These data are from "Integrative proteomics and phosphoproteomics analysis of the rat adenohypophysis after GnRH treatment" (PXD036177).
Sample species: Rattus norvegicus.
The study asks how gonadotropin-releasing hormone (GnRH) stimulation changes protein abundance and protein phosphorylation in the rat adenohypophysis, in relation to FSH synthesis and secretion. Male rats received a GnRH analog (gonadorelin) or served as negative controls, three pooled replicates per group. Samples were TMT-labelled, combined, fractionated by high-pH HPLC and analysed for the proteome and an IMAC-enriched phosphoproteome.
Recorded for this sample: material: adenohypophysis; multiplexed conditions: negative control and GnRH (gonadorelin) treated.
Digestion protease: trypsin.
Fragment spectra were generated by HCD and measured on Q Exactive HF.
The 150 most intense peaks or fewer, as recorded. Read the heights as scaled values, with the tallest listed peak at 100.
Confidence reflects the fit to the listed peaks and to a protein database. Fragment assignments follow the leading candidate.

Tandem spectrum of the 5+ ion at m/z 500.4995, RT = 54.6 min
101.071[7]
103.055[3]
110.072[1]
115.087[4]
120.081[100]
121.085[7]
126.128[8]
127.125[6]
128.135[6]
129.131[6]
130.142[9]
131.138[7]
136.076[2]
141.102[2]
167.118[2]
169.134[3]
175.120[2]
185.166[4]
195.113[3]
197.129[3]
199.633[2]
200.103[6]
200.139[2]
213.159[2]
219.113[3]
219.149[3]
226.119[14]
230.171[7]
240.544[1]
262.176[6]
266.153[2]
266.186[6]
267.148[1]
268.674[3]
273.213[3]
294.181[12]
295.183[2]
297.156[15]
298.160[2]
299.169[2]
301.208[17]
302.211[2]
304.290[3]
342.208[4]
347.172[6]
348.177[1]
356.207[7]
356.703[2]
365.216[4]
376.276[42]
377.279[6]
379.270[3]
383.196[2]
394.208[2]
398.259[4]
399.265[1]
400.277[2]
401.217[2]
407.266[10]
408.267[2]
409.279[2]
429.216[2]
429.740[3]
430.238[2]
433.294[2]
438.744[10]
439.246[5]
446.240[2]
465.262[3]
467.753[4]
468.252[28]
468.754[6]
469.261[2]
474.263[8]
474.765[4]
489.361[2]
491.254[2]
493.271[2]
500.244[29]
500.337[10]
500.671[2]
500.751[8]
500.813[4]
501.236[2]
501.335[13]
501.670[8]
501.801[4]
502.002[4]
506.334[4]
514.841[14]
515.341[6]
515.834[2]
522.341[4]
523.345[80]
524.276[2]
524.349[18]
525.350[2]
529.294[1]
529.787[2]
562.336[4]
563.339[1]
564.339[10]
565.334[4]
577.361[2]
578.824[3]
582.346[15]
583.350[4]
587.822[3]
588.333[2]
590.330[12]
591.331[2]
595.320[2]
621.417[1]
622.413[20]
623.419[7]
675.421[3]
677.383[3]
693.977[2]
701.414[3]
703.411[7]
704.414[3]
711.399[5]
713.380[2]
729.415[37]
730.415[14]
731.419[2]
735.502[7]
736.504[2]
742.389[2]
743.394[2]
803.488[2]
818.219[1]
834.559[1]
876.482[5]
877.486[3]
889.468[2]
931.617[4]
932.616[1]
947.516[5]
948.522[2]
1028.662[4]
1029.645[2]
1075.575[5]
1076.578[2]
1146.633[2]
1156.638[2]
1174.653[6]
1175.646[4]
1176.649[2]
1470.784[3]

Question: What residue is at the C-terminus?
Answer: K, that is, lysine.

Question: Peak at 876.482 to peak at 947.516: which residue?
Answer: With a residue mass of 71.037, alanine (A) matches the gap of 71.034.

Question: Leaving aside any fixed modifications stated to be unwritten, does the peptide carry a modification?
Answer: Yes, record a TMT 6/10/11-plex tag on the N-terminus and a TMT 6/10/11-plex tag on K19.

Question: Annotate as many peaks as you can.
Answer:
imm. Q: 101.071
imm. F: 120.081
imm. F isotope: 121.085
reporter: 126.128
reporter: 127.125
reporter: 128.135
reporter: 129.131
reporter: 130.142
reporter: 131.138
int. PP-CO: 167.118
int. VP-CO: 169.134
int. VL-CO: 185.166
int. PP: 195.113
int. VP: 197.129
int. AQ: 200.103
int. VL: 213.159
int. FA: 219.113
int. PQ: 226.119
tag ion: 230.171
y2^2: 262.176
a1: 273.213
int. PPV: 294.181
int. PPV isotope: 295.183
int. PQA: 297.156
int. PQA isotope: 298.160
b1: 301.208
b1 isotope: 302.211
int. FAQ: 347.172
int. FAQ isotope: 348.177
int. APPV: 365.216
y1: 376.276
y1 isotope: 377.279
int. PQAP: 394.208
b2: 398.259
b2 isotope: 399.265
int. PPVL: 407.266
int. PPVL isotope: 408.267
y5-NH3^2: 409.279
int. PPSF: 429.216
int. FAQV: 446.240
y7-NH3^2: 506.334
y7^2: 514.841
y7^2 isotope: 515.341
y2: 523.345
y2 isotope: 524.349
y2 2nd isotope: 525.350
b4-H2O: 564.339
b4: 582.346
b4 isotope: 583.350
int. PQAPPV: 590.330
int. PQAPPV isotope: 591.331
y3: 622.413
y3 isotope: 623.419
a5: 701.414
b5-H2O: 711.399
b5: 729.415
b5 isotope: 730.415
b5 2nd isotope: 731.419
y4: 735.502
y4 isotope: 736.504
y13-NH3^2: 803.488
y5: 834.559
b6: 876.482
b6 isotope: 877.486
y6: 931.617
y6 isotope: 932.616
b7: 947.516
b7 isotope: 948.522
y7: 1028.662
b8: 1075.575
b8 isotope: 1076.578
b9-H2O: 1156.638
b9: 1174.653
b9 isotope: 1175.646
b9 2nd isotope: 1176.649
b12: 1470.784

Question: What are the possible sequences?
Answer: [TMT6plex]-APPSFFAQVPQAPPVLVFK[TMT6plex]
How sure: secure

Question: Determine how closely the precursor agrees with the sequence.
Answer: The theoretical value, m/z 500.4973, yields a relative error of +4.3 ppm.

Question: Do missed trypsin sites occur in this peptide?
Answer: No.

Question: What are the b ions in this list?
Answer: b1, b2, b4, b5, b6, b7, b8, b9 and b12.

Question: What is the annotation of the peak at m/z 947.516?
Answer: Peak m/z 947.516 -> b7: the first 7 residues (APPSFFA), charge 1+.